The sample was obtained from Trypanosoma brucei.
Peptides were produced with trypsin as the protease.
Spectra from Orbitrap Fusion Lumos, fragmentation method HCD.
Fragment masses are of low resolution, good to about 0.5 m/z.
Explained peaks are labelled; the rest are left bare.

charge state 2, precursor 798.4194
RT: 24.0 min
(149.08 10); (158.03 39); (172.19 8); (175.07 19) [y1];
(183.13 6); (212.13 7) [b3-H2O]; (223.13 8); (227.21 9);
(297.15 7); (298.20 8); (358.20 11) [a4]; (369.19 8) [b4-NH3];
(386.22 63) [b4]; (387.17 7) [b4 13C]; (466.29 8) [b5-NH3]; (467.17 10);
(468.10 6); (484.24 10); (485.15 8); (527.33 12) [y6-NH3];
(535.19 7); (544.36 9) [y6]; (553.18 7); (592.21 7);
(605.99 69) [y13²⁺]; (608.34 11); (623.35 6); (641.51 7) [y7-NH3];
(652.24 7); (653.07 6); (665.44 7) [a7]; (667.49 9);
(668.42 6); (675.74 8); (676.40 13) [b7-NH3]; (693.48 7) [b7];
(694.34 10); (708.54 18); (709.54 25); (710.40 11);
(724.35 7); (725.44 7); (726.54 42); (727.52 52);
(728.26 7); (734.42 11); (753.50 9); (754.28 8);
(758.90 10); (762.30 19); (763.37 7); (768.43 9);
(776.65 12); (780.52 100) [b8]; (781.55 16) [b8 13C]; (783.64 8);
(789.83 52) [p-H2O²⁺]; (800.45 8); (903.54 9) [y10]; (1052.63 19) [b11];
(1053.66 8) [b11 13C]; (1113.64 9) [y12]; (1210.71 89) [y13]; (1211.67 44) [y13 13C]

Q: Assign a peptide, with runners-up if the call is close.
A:
1. ATGRPPISASNPSGGAR	0.99